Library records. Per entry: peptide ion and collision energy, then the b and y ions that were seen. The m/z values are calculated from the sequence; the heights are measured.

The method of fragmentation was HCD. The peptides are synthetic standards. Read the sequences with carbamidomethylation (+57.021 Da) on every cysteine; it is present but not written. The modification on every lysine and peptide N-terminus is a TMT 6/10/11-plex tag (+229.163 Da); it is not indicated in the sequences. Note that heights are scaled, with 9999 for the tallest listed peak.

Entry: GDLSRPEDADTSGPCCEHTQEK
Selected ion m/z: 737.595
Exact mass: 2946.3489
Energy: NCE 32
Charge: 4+
    376.276 200 (y1)
    379.722 100 (b5^2)
    402.219 100 (b2)
    436.245 300 (y5^2)
    505.318 200 (y2)
    550.283 400 (b8^2)
    633.377 300 (y3)
    643.315 500 (b10^2)
    734.425 500 (y4)
    737.834 9999 (y10^2)
    738.651 400 (b18^3)
    765.865 400 (b13^2)
    772.334 300 (b19^3)
    831.874 200 (y12^2)
    849.386 100 (y20^3)
    871.484 200 (y5)
    894.407 200 (b15^2)
    924.906 100 (y14^2)
    974.422 100 (b16^2)
    1038.944 400 (b17^2)

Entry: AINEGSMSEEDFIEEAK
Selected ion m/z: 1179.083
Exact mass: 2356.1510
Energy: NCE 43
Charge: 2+
    301.207 9999 (b1)
    376.276 3200 (y1)
    414.291 3501 (b2)
    447.313 3200 (y2)
    528.334 3200 (b3)
    576.355 1700 (y3)
    657.377 1999 (b4)
    705.398 1600 (y4)
    714.398 1400 (b5)
    801.430 2300 (b6)
    818.482 500 (y5)
    932.471 800 (b7)
    965.551 500 (y6)
    1019.503 600 (b8)
    1148.546 400 (b9)
    1392.615 700 (b11)

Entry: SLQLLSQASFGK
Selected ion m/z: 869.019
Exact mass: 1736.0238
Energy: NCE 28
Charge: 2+
    558.345 9999 (b3)
    667.398 5000 (y4)
    671.429 9999 (b4)
    738.435 5000 (y5)
    784.513 9999 (b5)
    866.493 5000 (y6)
    871.545 5000 (b6)
    953.525 9999 (y7)
    1066.609 5000 (y8)

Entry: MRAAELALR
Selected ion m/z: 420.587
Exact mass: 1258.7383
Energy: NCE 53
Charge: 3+
    175.119 9999 (y1)
    259.160 2600 (b2^2)
    288.203 1000 (y2)
    294.678 600 (b3^2)
    330.197 1000 (b4^2)
    359.240 1500 (y3)
    361.211 2700 (b1)
    394.718 2099 (b5^2)
    451.260 100 (b6^2)
    517.312 100 (b2)
    543.321 1300 (b8^2)
    601.367 200 (y5)
    659.386 200 (b4)
    672.404 100 (y6)
    788.429 500 (b5)

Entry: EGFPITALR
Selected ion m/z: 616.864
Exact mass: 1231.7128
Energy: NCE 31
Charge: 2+
    175.119 9999 (y1)
    288.203 800 (y2)
    359.213 2700 (b1)
    416.234 1400 (b2)
    460.288 300 (y4)
    563.303 5097 (b3)
    660.355 400 (b4)
    670.425 3100 (y6)
    773.440 2500 (b5)
    817.493 700 (y7)
    874.515 4699 (y8)
    945.524 3601 (b7)
    1058.608 2600 (b8)

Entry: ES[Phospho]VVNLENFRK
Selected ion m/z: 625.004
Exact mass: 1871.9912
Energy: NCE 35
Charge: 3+
    266.692 300 (y2^2)
    340.226 1400 (y3^2)
    359.213 4599 (b1)
    376.276 5497 (y1)
    397.248 9501 (y4^2)
    461.769 900 (y5^2)
    518.311 1300 (y6^2)
    526.211 1300 (b2)
    532.377 200 (y2)
    575.333 3798 (y7^2)
    624.867 9999 (y8^2)
    674.401 6498 (y9^2)
    724.348 1200 (b4)
    749.369 500 (b10^2)
    838.391 1500 (b5)
    922.531 300 (y5)
    951.475 300 (b6)
    1080.518 300 (b7)
    1149.658 500 (y7)

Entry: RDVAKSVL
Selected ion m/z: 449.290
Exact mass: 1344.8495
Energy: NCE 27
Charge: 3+
    132.102 2728 (y1)
    193.639 546 (b1^2)
    231.170 909 (y2)
    251.153 9999 (b2^2)
    300.687 909 (b3^2)
    336.206 546 (b4^2)
    514.834 1818 (b5^2)
    558.351 1091 (b6^2)
    600.367 728 (b3)
    607.885 2364 (b7^2)
    675.460 909 (y4)
    746.497 728 (y5)
    845.566 2182 (y6)

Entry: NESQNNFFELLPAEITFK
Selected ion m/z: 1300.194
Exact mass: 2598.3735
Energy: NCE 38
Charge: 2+
    344.213 3401 (b1)
    376.276 7699 (y1)
    473.256 5200 (b2)
    523.344 5297 (y2)
    560.288 3000 (b3)
    624.392 6899 (y3)
    688.346 3000 (b4)
    737.476 2900 (y4)
    802.389 2900 (b5)
    866.518 1100 (y5)
    916.432 4199 (b6)
    937.556 600 (y6)
    1034.608 9999 (y7)
    1063.501 3100 (b7)
    1147.692 1400 (y8)
    1210.569 1500 (b8)
    1260.776 800 (y9)
    1339.612 2800 (b9)
    1389.819 300 (y10)
    1452.696 1600 (b10)
    1536.887 300 (y11)
    1565.780 800 (b11)

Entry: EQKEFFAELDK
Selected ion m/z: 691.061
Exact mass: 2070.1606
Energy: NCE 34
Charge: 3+
    359.213 2099 (b1)
    376.276 9999 (y1)
    422.768 1400 (b3^2)
    487.290 6298 (b4^2)
    491.303 3300 (y2)
    560.824 6498 (b5^2)
    604.387 3501 (y3)
    634.358 6699 (b6^2)
    669.877 4899 (b7^2)
    733.429 2700 (y4)
    734.398 6699 (b8^2)
    790.940 1500 (b9^2)
    792.956 800 (y9^2)
    804.466 3200 (y5)
    848.453 4899 (b10^2)
    856.985 1300 (y10^2)
    951.535 1400 (y6)
    973.572 400 (b4)
    1098.603 700 (y7)
    1120.640 200 (b5)
    1227.646 200 (y8)
    1267.709 200 (b6)

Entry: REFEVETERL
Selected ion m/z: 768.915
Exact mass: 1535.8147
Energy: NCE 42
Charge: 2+
    132.102 1025 (y1)
    288.203 9740 (y2)
    386.271 7436 (b1)
    417.246 1538 (y3)
    445.750 2563 (b5^2)
    510.272 9999 (b6^2)
    515.314 2307 (b2)
    518.293 6152 (y4)
    560.795 2179 (b7^2)
    625.317 4487 (b8^2)
    647.336 897 (y5)
    662.382 1538 (b3)
    703.367 4231 (b9^2)
    746.404 7177 (y6)
    791.425 7948 (b4)
    875.447 1025 (y7)
    890.493 1922 (b5)
    1019.536 4614 (b6)
    1022.515 2949 (y8)
    1120.584 641 (b7)
    1151.558 3076 (y9)
    1249.626 4487 (b8)

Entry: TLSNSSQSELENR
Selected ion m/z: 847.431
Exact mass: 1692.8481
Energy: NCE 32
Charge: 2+
    175.119 4199 (y1)
    289.162 9999 (y2)
    331.218 7201 (b1)
    418.204 900 (y3)
    444.302 4599 (b2)
    531.289 3601 (y4)
    645.377 2300 (b4)
    660.331 600 (y5)
    732.409 1899 (b5)
    747.363 1200 (y6)
    819.441 1600 (b6)
    875.422 600 (y7)
    947.500 1800 (b7)
    962.454 1200 (y8)
    1034.532 900 (b8)
    1049.486 1400 (y9)
    1163.574 3899 (b9)
    1250.561 3100 (y11)
    1276.658 1200 (b10)
    1363.645 2700 (y12)
    1405.701 2300 (b11)
    1519.744 1200 (b12)

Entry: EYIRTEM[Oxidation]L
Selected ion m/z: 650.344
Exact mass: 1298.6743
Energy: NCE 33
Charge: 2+
    132.102 600 (y1)
    279.137 2500 (y2)
    359.213 4099 (b1)
    396.234 3401 (b4^2)
    446.758 1000 (b5^2)
    511.279 9999 (b6^2)
    522.276 2099 (b2)
    584.797 4399 (b7^2)
    635.360 3200 (b3)
    665.329 400 (y5)
    778.413 500 (y6)
    941.476 1500 (y7)